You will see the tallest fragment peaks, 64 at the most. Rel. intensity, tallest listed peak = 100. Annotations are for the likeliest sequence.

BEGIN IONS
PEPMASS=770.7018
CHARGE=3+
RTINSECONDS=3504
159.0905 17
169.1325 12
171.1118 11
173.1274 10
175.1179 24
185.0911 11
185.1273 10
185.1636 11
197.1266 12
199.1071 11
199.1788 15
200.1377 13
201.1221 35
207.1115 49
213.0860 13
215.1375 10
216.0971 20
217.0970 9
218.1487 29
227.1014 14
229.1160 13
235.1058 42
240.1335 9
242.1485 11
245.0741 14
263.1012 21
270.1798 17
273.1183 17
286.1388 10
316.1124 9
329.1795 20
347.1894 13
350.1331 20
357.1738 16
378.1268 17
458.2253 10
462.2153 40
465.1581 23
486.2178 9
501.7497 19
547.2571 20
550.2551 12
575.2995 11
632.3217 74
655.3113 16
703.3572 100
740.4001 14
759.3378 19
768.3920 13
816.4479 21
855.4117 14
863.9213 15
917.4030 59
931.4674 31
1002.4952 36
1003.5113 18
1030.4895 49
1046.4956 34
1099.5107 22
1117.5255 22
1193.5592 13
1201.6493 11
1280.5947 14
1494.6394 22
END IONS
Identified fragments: 171.1118 internal-GI; 185.0911 internal-PD-CO; 185.1273 internal-IA; 200.1377 y2-H2O; 201.1221 y2-NH3; 213.0860 internal-PD; 218.1487 y2; 229.1160 internal-DI; 235.1058 a2; 242.1485 internal-IAG; 245.0741 internal-DE; 263.1012 b2; 286.1388 internal-GID; 316.1124 internal-DEA; 329.1795 y3-H2O; 347.1894 y3; 350.1331 internal-SFD; 357.1738 internal-DIAG; 378.1268 internal-FDD; 462.2153 y4; 465.1581 internal-SFDD; 547.2571 b4; 550.2551 b10-H2O^2; 575.2995 y5; 632.3217 y6; 703.3572 y7; 759.3378 b6; 816.4479 y8; 917.4030 b8; 931.4674 y9; 1002.4952 a9; 1030.4895 b9; 1046.4956 y10; 1099.5107 b10-H2O; 1117.5255 b10; 1193.5592 y11; 1280.5947 y12; 1494.6394 b13
ID: FDQRPDTGISFDDIAGIDEAK [0.99]
Share of listed intensity explained: 70%
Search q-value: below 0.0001
Protein: ATP-dependent zinc metalloprotease FtsH (ftsH, A0A6B9XNC3)
Residues: 169-189
Neutral mass: 2309.084 Da

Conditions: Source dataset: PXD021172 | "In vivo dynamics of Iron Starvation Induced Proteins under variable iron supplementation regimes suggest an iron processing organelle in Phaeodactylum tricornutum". The sample originates from Phaeodactylum tricornutum. The sample: material: cells. Peptides were produced with trypsin as the protease. Instrument: Q Exactive Plus.